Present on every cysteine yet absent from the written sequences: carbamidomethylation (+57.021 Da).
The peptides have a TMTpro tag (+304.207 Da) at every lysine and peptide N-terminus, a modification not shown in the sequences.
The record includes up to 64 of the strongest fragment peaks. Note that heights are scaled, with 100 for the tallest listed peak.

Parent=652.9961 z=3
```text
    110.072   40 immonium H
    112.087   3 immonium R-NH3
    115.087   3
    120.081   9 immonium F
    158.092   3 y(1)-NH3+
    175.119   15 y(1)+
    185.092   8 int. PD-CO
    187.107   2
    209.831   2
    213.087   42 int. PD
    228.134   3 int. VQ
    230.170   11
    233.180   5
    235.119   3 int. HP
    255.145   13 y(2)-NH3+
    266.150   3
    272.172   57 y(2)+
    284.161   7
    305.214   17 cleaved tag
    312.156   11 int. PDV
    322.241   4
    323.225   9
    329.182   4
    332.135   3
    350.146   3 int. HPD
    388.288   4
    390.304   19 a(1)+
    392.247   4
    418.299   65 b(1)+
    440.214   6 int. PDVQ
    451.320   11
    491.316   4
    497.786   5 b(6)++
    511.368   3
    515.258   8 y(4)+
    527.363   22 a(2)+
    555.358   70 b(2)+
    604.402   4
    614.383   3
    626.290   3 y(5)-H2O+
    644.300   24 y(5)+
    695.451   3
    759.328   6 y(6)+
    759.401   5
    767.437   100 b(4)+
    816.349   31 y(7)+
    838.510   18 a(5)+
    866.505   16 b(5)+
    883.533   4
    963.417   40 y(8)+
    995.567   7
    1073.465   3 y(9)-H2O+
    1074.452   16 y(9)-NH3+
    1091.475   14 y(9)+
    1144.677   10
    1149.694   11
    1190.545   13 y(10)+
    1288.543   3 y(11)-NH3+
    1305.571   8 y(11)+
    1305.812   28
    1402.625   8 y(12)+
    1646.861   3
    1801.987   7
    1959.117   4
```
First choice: IHPDVQFGDENEPR (0.99)
PTMs: only the fixed ones; Chemical formula: C79[13C]7H130N22[15N]2O28; Theoretical neutral mass: 1955.9662 Da; Error: +0.1 ppm; Intensity explained: 81%; Backbone bonds with an ion: 12 of 13

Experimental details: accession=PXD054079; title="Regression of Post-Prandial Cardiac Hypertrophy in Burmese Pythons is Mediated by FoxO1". The biological material was derived from Python bivittatus. Experimental condition: material: heart ventricle tissue; mixed: pooled feeding timepoints (TMT multiplex). Digestion protease: trypsin. Instrument for these spectra: Q Exactive HF-X. Processing: isotope clusters collapsed and converted to charge 1; other peaks left as measured.